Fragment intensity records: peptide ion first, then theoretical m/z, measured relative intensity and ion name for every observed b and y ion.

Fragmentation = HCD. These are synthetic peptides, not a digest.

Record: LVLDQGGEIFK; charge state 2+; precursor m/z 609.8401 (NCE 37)
147.113[20.2] (y1)
213.160[100.0] (b2)
294.181[52.9] (y2)
326.244[3.4] (b3)
389.708[0.7] (y7 2+)
407.265[30.9] (y3)
441.271[2.6] (b4)
447.222[0.6] (y8 2+)
536.308[6.6] (y4)
593.329[13.4] (y5)
650.351[51.3] (y6)
778.409[31.2] (y7)
812.415[0.9] (b8)
893.436[66.7] (y8)
1006.520[71.9] (y9)
1105.589[7.4] (y10)

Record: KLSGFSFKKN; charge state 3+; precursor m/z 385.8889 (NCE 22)
133.061[14.1] (y1)
242.186[8.7] (b2)
261.156[7.1] (y2)
268.663[3.4] (y4 2+)
312.179[18.1] (y5 2+)
389.251[13.2] (y3)
414.224[18.2] (y7 2+)
457.740[81.1] (y8 2+)
512.303[6.6] (b9 2+)
514.282[100.0] (y9 2+)
533.308[11.8] (b5)
536.319[16.3] (y4)
620.340[5.7] (b6)
623.351[16.7] (y5)
827.441[7.1] (y7)
895.504[5.8] (b8)

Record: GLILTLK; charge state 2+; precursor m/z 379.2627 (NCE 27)
147.113[23.2] (y1)
171.113[39.6] (b2)
260.197[30.9] (y2)
284.197[17.8] (b3)
294.210[4.8] (y5 2+)
361.245[53.5] (y3)
397.281[1.0] (b4)
474.329[59.3] (y4)
498.329[11.8] (b5)
587.413[100.0] (y5)

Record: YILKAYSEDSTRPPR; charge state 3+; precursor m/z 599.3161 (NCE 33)
175.119[4.5] (y1)
277.155[30.6] (b2)
357.206[24.6] (y6 2+)
369.224[11.6] (y3)
390.239[2.5] (b3)
414.720[5.3] (y7 2+)
479.241[1.4] (y8 2+)
522.757[9.0] (y9 2+)
589.371[1.8] (b5)
604.289[37.8] (y10 2+)
639.807[100.0] (y11 2+)
703.855[60.8] (y12 2+)
713.405[4.5] (y6)
760.397[79.6] (y13 2+)
811.415[2.9] (b14 2+)
816.939[3.9] (y14 2+)
828.432[1.7] (y7)
1083.536[1.0] (b9)

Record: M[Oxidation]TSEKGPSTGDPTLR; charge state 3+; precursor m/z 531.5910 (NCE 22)
175.119[2.7] (y1)
243.655[26.6] (y4 2+)
249.090[30.7] (b2)
288.203[0.8] (y2)
301.169[3.5] (y5 2+)
329.680[1.4] (y6 2+)
336.122[1.3] (b3)
374.171[3.8] (b7 2+)
380.203[7.1] (y7 2+)
389.251[2.9] (y3)
417.687[4.8] (b8 2+)
465.165[1.8] (b4)
468.211[5.1] (b9 2+)
472.246[4.8] (y9 2+)
486.303[78.1] (y4)
496.721[3.8] (b10 2+)
500.757[4.3] (y10 2+)
554.235[33.0] (b11 2+)
564.804[6.8] (y11 2+)
593.260[1.0] (b5)
601.330[11.5] (y5)
629.325[13.4] (y12 2+)
650.281[2.7] (b6)
658.352[24.0] (y6)
672.841[100.0] (y13 2+)
723.365[26.7] (y14 2+)
759.400[8.6] (y7)
834.366[3.6] (b8)
846.432[4.4] (y8)
935.414[0.8] (b9)
943.484[1.3] (y9)
1000.506[2.8] (y10)
1107.462[3.0] (b11)

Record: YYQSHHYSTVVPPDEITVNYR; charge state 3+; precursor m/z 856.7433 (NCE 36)
169.595[3.0] (y2 2+)
175.119[16.1] (y1)
327.134[10.4] (b2)
452.225[6.6] (y3)
490.206[14.3] (b7 2+)
533.722[9.7] (b8 2+)
551.294[17.5] (y4)
553.777[24.3] (y9 2+)
584.246[11.8] (b9 2+)
602.304[88.6] (y10 2+)
652.341[47.5] (y5)
679.283[6.9] (b5)
765.425[26.2] (y6)
816.342[35.7] (b6)
894.468[45.2] (y7)
979.406[16.5] (b7)
1009.495[49.8] (y8)
1066.438[6.8] (b8)
1106.548[86.6] (y9)
1167.485[8.2] (b9)
1203.600[100.0] (y10)
1266.554[10.6] (b10)
1302.669[6.1] (y11)
1365.622[9.8] (b11)

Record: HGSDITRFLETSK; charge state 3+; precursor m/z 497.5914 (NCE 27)
147.113[33.2] (y1)
195.088[12.4] (b2)
234.145[11.5] (y2)
335.193[12.5] (y3)
384.193[7.2] (b7 2+)
397.147[24.5] (b4)
457.728[2.8] (b8 2+)
464.235[3.0] (y4)
510.231[3.3] (b5)
514.270[10.4] (b9 2+)
547.814[36.9] (y9 2+)
578.791[47.8] (b10 2+)
629.315[32.9] (b11 2+)
648.843[16.6] (y11 2+)
672.831[24.3] (b12 2+)
677.354[100.0] (y12 2+)
724.388[3.0] (y6)

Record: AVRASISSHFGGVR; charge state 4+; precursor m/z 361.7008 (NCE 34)
164.111[2.9] (b3 2+)
171.113[6.0] (b2)
175.119[43.5] (y1)
243.145[2.1] (b5 2+)
274.187[1.9] (y2)
327.214[17.3] (b3)
331.209[6.2] (y3)
336.682[46.9] (y6 2+)
380.198[12.0] (y7 2+)
388.230[74.2] (y4)
398.251[5.5] (b4)
423.714[16.9] (y8 2+)
425.230[1.7] (y12 3+)
458.253[2.8] (y13 3+)
480.257[2.1] (y9 2+)
485.283[36.1] (b5)
523.773[0.6] (y10 2+)
535.299[100.0] (y5)
557.294[1.6] (b11 2+)
559.291[0.8] (y11 2+)
598.367[3.3] (b6)
672.358[8.7] (y6)
759.390[3.0] (y7)
772.431[0.9] (b8)
846.422[3.5] (y8)

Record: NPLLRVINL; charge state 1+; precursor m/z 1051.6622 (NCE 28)
212.103[12.9] (b2)
325.187[42.2] (b3)
438.271[33.9] (b4)
594.372[82.4] (b5)
693.441[36.4] (b6)
806.525[28.3] (b7)
840.567[20.7] (y7)
920.568[100.0] (b8)
937.619[13.2] (y8)

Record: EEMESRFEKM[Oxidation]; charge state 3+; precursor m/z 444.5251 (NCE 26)
166.053[13.9] (y1)
259.092[3.4] (b2)
285.633[0.4] (y4 2+)
294.148[3.2] (y2)
363.684[5.6] (y5 2+)
407.200[73.5] (y6 2+)
423.191[3.2] (y3)
471.721[98.8] (y7 2+)
537.241[100.0] (y8 2+)
570.259[3.5] (y4)
583.761[2.3] (b9 2+)
601.763[6.2] (y9 2+)
813.392[2.3] (y6)
942.435[1.4] (y7)

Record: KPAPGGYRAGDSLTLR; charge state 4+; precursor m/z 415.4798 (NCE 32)
175.119[33.4] (y1)
195.129[2.2] (y3 2+)
226.155[9.1] (b2)
251.671[1.2] (y4 2+)
288.203[26.5] (y2)
297.192[15.5] (b3)
386.528[0.9] (b12 3+)
389.251[100.0] (y3)
414.230[2.6] (b8 2+)
449.748[0.7] (b9 2+)
451.266[2.1] (b5)
454.909[1.1] (y13 3+)
478.259[4.6] (b10 2+)
494.780[1.2] (y9 2+)
502.335[6.2] (y4)
508.288[1.9] (b6)
535.773[38.8] (b11 2+)
576.312[2.3] (y10 2+)
579.289[40.8] (b12 2+)
589.367[2.1] (y5)
604.823[3.7] (y11 2+)
633.333[4.9] (y12 2+)
635.831[2.4] (b13 2+)
671.351[1.2] (b7)
717.378[3.5] (y14 2+)

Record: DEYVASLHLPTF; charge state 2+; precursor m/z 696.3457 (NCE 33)
166.086[22.1] (y1)
245.077[100.0] (b2)
267.134[8.5] (y2)
364.187[19.9] (y3)
408.140[52.0] (b3)
477.271[9.6] (y4)
507.209[7.3] (b4)
578.246[2.1] (b5)
614.330[7.2] (y5)
665.278[1.3] (b6)
727.414[2.7] (y6)
814.446[6.5] (y7)
885.483[20.8] (y8)
915.421[4.5] (b8)
984.551[7.5] (y9)
1028.505[3.9] (b9)
1147.615[2.5] (y10)
1226.605[1.0] (b11)

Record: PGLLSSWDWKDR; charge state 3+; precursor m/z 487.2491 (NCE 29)
155.081[39.1] (b2)
175.119[21.6] (y1)
268.166[38.7] (b3)
290.146[13.1] (y2)
302.664[45.5] (y4 2+)
360.177[7.6] (y5 2+)
381.250[13.4] (b4)
418.241[23.8] (y3)
453.217[10.8] (y6 2+)
468.282[5.0] (b5)
496.733[18.9] (y7 2+)
540.249[64.6] (y8 2+)
555.314[6.1] (b6)
596.791[63.0] (y9 2+)
604.320[29.4] (y4)
653.333[28.9] (y10 2+)
681.844[100.0] (y11 2+)
719.347[30.3] (y5)
856.420[13.7] (b8)
905.426[9.6] (y6)
992.458[10.3] (y7)
1079.490[19.0] (y8)
1192.575[2.7] (y9)